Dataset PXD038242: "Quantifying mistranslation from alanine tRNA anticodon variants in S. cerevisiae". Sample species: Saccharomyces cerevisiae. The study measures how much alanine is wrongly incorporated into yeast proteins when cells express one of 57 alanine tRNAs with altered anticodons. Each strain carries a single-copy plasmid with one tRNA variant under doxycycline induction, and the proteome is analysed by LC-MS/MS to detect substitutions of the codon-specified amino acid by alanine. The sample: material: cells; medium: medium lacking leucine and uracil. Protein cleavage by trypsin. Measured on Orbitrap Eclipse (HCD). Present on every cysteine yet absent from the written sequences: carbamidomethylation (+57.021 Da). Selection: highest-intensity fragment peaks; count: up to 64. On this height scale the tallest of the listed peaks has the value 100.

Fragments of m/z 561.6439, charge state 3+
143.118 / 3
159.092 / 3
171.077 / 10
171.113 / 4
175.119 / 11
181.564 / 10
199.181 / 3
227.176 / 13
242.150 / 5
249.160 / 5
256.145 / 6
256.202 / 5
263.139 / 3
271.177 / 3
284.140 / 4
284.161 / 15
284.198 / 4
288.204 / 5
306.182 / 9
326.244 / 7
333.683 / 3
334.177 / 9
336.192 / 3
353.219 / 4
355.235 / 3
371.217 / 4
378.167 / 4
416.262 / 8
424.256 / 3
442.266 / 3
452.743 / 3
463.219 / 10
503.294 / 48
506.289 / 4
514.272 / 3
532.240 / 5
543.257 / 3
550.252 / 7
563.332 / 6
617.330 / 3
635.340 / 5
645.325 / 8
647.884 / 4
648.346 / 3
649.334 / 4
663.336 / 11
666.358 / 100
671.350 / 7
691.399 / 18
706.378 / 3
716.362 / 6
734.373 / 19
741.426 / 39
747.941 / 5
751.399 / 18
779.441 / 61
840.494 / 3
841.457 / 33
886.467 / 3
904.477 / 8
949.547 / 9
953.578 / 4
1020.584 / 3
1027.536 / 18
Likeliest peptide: K[Acetyl]YESLAK[Acetyl]LYSQLR
Confidence: 80%
Could also be: [Acetyl]-KYESLAK[Acetyl]LYSQLR (5%)
From protein: Protein SLA2 (SLA2, P33338); Taxon: Saccharomyces cerevisiae
Marked peaks (top candidate):
143.118 / 3 "a1"
159.092 / 3 "?"
171.077 / 10 "?"
171.113 / 4 "?"
175.119 / 11 "y1"
181.564 / 10 "?"
199.181 / 3 "?"
227.176 / 13 "?"
242.150 / 5 "internal AK[Acetyl]"
249.160 / 5 "?"
256.145 / 6 "?"
256.202 / 5 "internal K[Acetyl]L-28"
263.139 / 3 "?"
271.177 / 3 "y2-17"
284.140 / 4 "?"
284.161 / 15 "?"
284.198 / 4 "internal K[Acetyl]L"
288.204 / 5 "y2"
306.182 / 9 "a2"
326.244 / 7 "?"
333.683 / 3 "y5^2+"
334.177 / 9 "b2"
336.192 / 3 "?"
353.219 / 4 "?"
355.235 / 3 "internal LAK[Acetyl]"
371.217 / 4 "?"
378.167 / 4 "?"
416.262 / 8 "y3"
424.256 / 3 "?"
442.266 / 3 "internal SLAK[Acetyl]"
452.743 / 3 "b7^2+"
463.219 / 10 "b3"
503.294 / 48 "y4"
506.289 / 4 "?"
514.272 / 3 "?"
532.240 / 5 "b4-18"
543.257 / 3 "?"
550.252 / 7 "b4"
563.332 / 6 "?"
617.330 / 3 "?"
635.340 / 5 "a5"
645.325 / 8 "b5-18"
647.884 / 4 "?"
648.346 / 3 "y5-18"
649.334 / 4 "y5-17"
663.336 / 11 "b5"
666.358 / 100 "y5"
671.350 / 7 "?"
691.399 / 18 "?"
706.378 / 3 "a6"
716.362 / 6 "b6-18"
734.373 / 19 "b6"
741.426 / 39 "?"
747.941 / 5 "?"
751.399 / 18 "?"
779.441 / 61 "y6"
840.494 / 3 "?"
841.457 / 33 "?"
886.467 / 3 "b7-18"
904.477 / 8 "b7"
949.547 / 9 "y7"
953.578 / 4 "?"
1020.584 / 3 "y8"
1027.536 / 18 "?"